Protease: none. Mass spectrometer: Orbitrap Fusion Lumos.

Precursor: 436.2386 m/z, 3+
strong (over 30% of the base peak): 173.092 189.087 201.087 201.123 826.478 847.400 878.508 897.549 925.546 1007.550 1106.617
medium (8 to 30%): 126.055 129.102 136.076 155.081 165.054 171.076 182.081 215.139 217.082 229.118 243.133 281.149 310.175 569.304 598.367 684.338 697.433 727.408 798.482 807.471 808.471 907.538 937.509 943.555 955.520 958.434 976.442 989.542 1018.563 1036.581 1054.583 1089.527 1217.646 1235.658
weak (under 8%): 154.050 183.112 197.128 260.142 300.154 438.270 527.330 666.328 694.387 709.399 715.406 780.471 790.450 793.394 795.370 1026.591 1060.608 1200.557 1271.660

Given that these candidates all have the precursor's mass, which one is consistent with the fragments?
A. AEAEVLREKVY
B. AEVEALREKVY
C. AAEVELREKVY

B
Totals of matched b and y ions: 7 for A, 10 for B and 5 for C.

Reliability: 0.99
What each peak is: 136.08 -> Y immonium, 173.09 -> a2, 182.08 -> y1, 201.09 -> b2, 281.15 -> y2, 300.15 -> b3, 527.33 -> int. LREK, 694.39 -> y5, 790.45 -> y6-NH3, 807.47 -> y6, 878.51 -> y7, 989.54 -> y8-H2O, 1007.55 -> y8, 1106.62 -> y9, 1217.65 -> y10-H2O, 1235.66 -> y10